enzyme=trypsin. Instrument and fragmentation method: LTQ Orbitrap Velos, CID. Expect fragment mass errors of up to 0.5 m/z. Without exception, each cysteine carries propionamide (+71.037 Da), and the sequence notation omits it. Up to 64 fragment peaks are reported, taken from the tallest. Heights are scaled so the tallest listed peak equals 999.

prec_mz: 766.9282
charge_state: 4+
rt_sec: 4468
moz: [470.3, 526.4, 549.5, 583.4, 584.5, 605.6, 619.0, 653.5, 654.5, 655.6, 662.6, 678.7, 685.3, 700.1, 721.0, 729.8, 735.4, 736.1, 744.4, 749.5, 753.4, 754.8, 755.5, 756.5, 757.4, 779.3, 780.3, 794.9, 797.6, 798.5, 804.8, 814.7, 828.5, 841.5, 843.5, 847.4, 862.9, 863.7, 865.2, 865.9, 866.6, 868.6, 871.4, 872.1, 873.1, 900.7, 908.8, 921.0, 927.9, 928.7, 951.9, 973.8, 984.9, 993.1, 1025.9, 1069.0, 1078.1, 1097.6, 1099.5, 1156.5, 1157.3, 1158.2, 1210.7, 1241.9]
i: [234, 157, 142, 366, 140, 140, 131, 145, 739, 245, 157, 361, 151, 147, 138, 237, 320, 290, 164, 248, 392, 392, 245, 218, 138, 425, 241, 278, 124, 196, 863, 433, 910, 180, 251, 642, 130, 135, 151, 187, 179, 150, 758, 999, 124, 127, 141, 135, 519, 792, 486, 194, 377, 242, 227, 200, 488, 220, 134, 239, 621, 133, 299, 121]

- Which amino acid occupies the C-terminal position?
  K, lysine.

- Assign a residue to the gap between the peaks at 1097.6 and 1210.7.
  The residue mass of leucine or isoleucine (L/I) is 113.1, which matches the gap of 113.1.

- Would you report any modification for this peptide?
  No, there is none to report.

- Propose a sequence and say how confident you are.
  VLELAGTIGDGALINASNPKDFDVAIPIIK 99%

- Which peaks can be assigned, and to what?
  470.3 -> y4, 526.4 -> b5, 583.4 -> y5 or b6, 654.5 -> y6, 655.6 -> y6 isotope, 678.7 -> y12^2+, 735.4 -> y7-H2O or y13^2+, 753.4 -> y7, 754.8 -> b16^2+, 797.6 -> b8, 798.5 -> b17^2+, 814.7 -> y15^2+, 828.5 -> y24^3+, 847.4 -> y25^3+, 868.6 -> y8, 871.4 -> y16^2+, 908.8 -> y27^3+, 927.9 -> y17^2+, 951.9 -> y28^3+, 984.9 -> y18^2+, 1025.9 -> b21^2+, 1097.6 -> b12, 1156.5 -> b23^2+, 1210.7 -> b13, 1241.9 -> y24^2+ or b25^2+

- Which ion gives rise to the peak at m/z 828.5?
  The ion at m/z 828.5 is y24^3+, corresponding to the last 24 residues (TIGDGALINASNPKDFDVAIPIIK), charge 3+.

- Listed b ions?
  b5, b8, b12, b13, b16, b17, b21 and b23.

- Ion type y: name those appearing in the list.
  y4, y6, y7, y8, y12, y15, y16, y17, y18, y24, y25, y27 and y28.